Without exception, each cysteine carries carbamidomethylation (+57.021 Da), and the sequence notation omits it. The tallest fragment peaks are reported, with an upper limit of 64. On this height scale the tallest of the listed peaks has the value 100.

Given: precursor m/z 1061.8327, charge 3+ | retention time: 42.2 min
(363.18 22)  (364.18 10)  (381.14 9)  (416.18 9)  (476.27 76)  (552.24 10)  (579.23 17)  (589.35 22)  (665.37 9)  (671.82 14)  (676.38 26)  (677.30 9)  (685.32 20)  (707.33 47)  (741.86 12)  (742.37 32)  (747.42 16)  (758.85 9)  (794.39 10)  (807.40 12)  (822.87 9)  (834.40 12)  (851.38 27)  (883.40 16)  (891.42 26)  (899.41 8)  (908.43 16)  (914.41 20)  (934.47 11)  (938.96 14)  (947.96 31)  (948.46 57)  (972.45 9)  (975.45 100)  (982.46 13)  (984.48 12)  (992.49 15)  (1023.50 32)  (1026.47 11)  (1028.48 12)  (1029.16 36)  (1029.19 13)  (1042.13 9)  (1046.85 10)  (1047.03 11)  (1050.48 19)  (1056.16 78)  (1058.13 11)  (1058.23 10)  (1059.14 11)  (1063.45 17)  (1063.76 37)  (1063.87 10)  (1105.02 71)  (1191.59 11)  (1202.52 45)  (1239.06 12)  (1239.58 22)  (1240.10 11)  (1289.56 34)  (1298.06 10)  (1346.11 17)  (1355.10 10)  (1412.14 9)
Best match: TGQEYKPGNPPAEIGQNISSNSS[+79.9663]ASILESK
Probability: 0.75
Also possible: TGQEYKPGNPPAEIGQNISSNS[+79.9663]SASILESK 0.20
The site of the modification is ambiguous.
Matched peaks, taking the likeliest candidate: 363.18 [y3]; 476.27 [y4]; 589.35 [y5]; 676.38 [y6]; 747.42 [y7]; 914.41 [y8]; 1202.52 [y11]; 1289.56 [y12]; 758.85 [y14(2+)]; 822.87 [y15(2+)]; 851.38 [y16(2+)]; 972.45 [y18(2+)]; 1105.02 [y21(2+)]; 1239.06 [y24(2+)]; 416.18 [b4]; 579.23 [b5]; 707.33 [b6]; 975.45 [b9]; 685.32 [b13(2+)]; 741.86 [b14(2+)]; 834.40 [b16(2+)]; 891.42 [b17(2+)]; 947.96 [b18(2+)]; 1298.06 [b25(2+)]; 1191.59 [y12-H3PO4]; 899.41 [y17-NH3(2+)]; 938.96 [b18-H2O(2+)]; 982.46 [b19-H2O(2+)]; 1026.47 [b20-NH3(2+)]; 1346.11 [b26-NH3(2+)]; 1029.16 [p-H3PO4(3+)]; 1056.16 [p-NH3(3+)]; 948.46 [b18(2+) iso1]

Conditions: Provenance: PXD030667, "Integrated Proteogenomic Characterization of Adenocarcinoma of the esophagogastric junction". Biological source: Homo sapiens. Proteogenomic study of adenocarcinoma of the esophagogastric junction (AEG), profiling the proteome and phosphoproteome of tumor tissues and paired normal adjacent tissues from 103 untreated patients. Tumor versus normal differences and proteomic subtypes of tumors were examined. The proteins underwent trypsin digestion. These spectra were measured on autoflex.